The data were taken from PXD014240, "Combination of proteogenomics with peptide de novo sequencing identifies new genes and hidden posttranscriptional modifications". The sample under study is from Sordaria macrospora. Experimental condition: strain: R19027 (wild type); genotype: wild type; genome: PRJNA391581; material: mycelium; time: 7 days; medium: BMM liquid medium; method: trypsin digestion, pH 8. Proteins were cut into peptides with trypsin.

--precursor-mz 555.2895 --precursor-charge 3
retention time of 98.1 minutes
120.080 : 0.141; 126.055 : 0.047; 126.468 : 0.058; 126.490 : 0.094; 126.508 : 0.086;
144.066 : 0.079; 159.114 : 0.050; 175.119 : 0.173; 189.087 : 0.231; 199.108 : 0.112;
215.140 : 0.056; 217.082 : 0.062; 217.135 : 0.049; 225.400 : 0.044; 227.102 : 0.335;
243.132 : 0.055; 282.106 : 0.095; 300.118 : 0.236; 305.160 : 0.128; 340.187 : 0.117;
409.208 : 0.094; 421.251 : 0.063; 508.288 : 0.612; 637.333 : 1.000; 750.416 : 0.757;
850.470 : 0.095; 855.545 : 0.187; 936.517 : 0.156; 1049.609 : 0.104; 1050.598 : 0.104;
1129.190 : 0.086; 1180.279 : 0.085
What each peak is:
mz,ion
120.080,imm F
175.119,y1
189.087,a2
199.108,internal PE-CO
215.140,internal EL-CO
217.082,b2
227.102,internal PE
243.132,internal EL
300.118,b3-H2O
305.160,y2-NH3
340.187,internal PEL
421.251,y3
508.288,y4
637.333,y5
750.416,y6
936.517,y8
1049.609,y9
Possible peptides:
1. DTTAPELSVIESVFR	99%
Modifications: none
Calculated monoisotopic mass: 1662.8465 Da
Precursor error: +0.1 ppm
Share of listed intensity explained: 78%
Backbone bonds with an ion: 8 of 14
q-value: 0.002
Protein: Eukaryotic translation initiation factor 6 (spd3, A0A8S8ZJT0)